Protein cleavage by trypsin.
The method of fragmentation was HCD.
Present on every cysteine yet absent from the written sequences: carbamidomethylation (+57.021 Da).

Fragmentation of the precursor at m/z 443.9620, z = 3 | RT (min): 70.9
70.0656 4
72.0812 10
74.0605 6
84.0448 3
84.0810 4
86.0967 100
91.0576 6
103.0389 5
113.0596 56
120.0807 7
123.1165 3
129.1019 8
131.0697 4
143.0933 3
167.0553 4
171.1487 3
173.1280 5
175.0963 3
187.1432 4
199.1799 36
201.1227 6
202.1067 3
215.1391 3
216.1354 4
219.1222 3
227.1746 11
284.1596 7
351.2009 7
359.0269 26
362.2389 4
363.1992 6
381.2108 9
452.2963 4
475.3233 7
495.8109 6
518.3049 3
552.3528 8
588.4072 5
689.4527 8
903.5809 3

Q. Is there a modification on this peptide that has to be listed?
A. Negative.

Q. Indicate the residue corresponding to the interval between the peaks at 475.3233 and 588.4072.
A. Gap of 113.0839 observed, consistent with residue mass 113.0841 for leucine or isoleucine (L/I).

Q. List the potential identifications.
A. LLLSTLTLLSKK (prob. 99%)

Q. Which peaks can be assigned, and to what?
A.
- y1^2, 74.0605
- y3, 362.2389
- y4, 475.3233
- y5, 588.4072
- y6, 689.4527
- y8, 903.5809
- y8^2, 452.2963
- y9^2, 495.8109
- y10^2, 552.3528
- b2, 227.1746
- y1-18, 129.1019
- a2, 199.1799
- int(LS-28), 173.1280
- int(TL-28), 187.1432
- int(LS), 201.1227
- int(TL), 215.1391
- int(SK), 216.1354
- immonium K-17, 84.0810
- immonium L/I, 86.0967